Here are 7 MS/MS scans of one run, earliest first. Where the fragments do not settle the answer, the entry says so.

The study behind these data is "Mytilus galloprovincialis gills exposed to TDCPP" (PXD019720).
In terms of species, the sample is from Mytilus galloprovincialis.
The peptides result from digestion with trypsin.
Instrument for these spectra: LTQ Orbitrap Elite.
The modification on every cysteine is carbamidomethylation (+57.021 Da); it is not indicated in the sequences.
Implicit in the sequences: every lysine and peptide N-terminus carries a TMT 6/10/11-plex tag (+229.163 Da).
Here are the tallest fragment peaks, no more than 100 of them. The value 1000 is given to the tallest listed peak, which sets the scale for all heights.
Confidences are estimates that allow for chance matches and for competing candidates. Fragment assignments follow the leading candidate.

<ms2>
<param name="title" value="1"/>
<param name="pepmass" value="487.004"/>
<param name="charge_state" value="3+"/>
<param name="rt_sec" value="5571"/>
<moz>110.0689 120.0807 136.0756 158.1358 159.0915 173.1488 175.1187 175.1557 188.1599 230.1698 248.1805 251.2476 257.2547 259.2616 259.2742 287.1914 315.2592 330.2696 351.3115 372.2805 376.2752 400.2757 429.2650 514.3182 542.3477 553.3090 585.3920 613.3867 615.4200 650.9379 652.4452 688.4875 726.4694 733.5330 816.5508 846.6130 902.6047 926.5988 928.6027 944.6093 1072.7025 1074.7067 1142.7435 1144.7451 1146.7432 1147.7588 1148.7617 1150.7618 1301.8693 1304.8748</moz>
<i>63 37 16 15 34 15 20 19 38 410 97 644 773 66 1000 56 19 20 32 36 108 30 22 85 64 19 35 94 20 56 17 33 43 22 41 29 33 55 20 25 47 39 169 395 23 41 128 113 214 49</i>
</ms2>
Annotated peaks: y1+ +K (376.2752), y2+ +K (733.5330), y3+ +L (846.6130), b1+ +G (287.1914), b2+ +I (400.2757), b3+ +N (514.3182), b4+ +V (613.3867), b5+ +L (726.4694), a2+ (372.2805), a4+ (585.3920), whole tag (230.1698)
Candidate: GINVLKK
Confidence: highly likely
Species: Mytilus galloprovincialis

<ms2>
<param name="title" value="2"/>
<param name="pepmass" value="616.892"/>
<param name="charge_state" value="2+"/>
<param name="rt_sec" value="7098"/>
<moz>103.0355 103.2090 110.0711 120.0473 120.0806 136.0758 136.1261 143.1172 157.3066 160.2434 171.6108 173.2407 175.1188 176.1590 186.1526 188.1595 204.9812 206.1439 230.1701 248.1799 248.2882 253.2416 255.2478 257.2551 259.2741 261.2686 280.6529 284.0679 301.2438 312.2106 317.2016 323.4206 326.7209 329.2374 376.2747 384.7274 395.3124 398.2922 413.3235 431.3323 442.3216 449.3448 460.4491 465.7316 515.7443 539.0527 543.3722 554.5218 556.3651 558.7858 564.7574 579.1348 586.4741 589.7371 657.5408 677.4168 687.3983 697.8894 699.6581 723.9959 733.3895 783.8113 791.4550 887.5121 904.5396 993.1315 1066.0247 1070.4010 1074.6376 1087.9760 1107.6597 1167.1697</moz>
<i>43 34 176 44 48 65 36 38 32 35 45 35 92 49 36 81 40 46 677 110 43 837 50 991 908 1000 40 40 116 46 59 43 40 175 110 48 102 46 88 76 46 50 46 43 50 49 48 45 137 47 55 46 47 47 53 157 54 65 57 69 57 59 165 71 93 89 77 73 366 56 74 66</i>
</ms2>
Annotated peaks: none made
Candidate: no confident match

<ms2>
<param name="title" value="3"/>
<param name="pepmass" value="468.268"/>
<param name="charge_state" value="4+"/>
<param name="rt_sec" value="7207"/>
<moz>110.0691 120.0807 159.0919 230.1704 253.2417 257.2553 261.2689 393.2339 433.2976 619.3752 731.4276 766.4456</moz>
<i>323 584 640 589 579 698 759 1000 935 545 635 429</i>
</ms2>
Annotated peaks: y2+ +GK (433.2976), y3+ +W (619.3752), y4+ +F (766.4456), b1+ +Y (393.2339), b4+ +PLQ (731.4276), imm(H) (110.0691), imm(F) (120.0807), imm(W) (159.0919), whole tag (230.1704)
Candidate: YPLQHVHFWGK
Confidence: highly likely
Species: Mytilus galloprovincialis

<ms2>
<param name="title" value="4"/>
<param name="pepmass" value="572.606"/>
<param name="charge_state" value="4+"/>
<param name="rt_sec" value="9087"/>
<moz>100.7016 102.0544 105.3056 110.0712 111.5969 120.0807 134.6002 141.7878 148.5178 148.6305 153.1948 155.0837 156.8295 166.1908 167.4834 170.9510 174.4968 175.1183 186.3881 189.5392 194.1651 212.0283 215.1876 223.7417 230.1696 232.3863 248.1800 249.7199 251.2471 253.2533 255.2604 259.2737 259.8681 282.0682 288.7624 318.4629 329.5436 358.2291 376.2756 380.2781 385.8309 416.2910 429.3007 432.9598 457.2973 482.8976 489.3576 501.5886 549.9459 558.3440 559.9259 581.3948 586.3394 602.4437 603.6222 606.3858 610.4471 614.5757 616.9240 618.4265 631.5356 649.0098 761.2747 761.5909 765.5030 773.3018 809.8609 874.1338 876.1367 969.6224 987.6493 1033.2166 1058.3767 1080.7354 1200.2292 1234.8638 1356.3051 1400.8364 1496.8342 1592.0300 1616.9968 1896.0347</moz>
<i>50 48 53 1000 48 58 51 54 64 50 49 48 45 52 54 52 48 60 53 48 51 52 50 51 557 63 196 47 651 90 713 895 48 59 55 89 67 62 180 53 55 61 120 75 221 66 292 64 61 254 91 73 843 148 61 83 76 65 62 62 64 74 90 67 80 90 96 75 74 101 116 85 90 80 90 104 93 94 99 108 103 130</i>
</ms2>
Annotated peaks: y1+ +K (376.2756), y2+ +L (489.3576), y3+ +L (602.4437), y4+ +Y (765.5030), y6++ +KL (618.4265), b2+ +AG (358.2291), b3+ +V (457.2973), b4+ +E (586.3394), a3+ (429.3007), a4+ (558.3440), imm(E) (102.0544), imm(H) (110.0712), whole tag (230.1696)
Candidate: AGVEHLTDKLYLLK
Confidence: almost certain

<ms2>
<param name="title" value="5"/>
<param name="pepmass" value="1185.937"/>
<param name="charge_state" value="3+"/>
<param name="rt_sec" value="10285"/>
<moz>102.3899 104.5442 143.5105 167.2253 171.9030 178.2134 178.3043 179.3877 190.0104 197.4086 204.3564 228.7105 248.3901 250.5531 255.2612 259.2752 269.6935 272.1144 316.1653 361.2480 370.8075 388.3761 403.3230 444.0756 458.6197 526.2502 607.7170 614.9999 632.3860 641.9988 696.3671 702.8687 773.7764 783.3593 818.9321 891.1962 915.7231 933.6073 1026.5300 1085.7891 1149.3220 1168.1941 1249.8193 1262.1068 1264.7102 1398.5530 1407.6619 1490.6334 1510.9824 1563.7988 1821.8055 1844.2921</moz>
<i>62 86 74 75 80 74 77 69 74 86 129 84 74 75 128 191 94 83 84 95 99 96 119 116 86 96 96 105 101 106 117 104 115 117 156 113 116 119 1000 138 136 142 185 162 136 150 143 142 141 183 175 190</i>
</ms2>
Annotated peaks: none made
Candidate: no reliable match

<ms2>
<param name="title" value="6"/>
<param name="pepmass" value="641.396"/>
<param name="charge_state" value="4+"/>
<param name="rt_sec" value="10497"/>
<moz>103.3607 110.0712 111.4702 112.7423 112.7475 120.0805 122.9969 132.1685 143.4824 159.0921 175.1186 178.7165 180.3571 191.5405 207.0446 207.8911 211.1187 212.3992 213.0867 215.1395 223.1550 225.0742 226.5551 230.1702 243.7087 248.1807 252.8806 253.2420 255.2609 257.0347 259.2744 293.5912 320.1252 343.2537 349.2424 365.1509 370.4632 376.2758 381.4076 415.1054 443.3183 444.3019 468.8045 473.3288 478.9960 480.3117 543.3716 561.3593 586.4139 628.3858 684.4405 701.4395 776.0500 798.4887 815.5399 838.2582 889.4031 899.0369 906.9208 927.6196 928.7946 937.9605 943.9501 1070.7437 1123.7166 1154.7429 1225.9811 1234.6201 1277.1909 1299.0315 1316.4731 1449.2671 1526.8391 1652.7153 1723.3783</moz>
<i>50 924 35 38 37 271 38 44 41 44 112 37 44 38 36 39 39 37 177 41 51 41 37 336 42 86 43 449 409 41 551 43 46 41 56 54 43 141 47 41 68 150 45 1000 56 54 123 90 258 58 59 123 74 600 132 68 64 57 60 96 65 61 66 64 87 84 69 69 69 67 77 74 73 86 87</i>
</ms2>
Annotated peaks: y1+ +K (376.2758), y2+ +P (473.3288), y3+ +I (586.4139), y4+ +D (701.4395), y5+ +P (798.4887), b1+ +I (343.2537), b3+ +KD (815.5399), b8++ (684.4405), imm(H) (110.0712), imm(F) (120.0805), whole tag (230.1702)
Candidate: IKDLPQLTHLFPDIPK
Confidence: almost certain
Species: Mytilus galloprovincialis

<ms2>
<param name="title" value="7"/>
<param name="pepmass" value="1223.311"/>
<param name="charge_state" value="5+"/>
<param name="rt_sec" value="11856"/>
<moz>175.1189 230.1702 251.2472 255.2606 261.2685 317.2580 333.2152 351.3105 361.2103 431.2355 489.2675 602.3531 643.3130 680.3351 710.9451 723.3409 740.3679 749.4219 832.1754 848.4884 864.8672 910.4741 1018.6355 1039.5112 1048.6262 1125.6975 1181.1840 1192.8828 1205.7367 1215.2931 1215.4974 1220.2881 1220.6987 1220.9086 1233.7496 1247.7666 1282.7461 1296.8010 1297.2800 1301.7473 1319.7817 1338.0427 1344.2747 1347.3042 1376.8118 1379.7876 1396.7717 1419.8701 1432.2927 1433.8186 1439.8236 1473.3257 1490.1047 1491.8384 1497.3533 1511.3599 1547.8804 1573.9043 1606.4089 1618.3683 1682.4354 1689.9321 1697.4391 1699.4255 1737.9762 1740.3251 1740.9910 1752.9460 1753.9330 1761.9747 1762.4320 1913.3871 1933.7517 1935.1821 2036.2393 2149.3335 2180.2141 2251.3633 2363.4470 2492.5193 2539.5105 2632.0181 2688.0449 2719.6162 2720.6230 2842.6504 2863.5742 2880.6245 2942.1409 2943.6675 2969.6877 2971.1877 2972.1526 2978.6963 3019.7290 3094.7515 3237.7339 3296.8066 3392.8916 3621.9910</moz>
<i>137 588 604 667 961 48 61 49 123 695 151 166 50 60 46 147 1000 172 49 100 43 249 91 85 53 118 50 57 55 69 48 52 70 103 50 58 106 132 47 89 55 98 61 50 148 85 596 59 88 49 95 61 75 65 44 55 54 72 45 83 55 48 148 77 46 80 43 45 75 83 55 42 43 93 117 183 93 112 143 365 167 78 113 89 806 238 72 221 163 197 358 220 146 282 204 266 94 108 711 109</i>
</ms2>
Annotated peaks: none made
Candidate: no confident match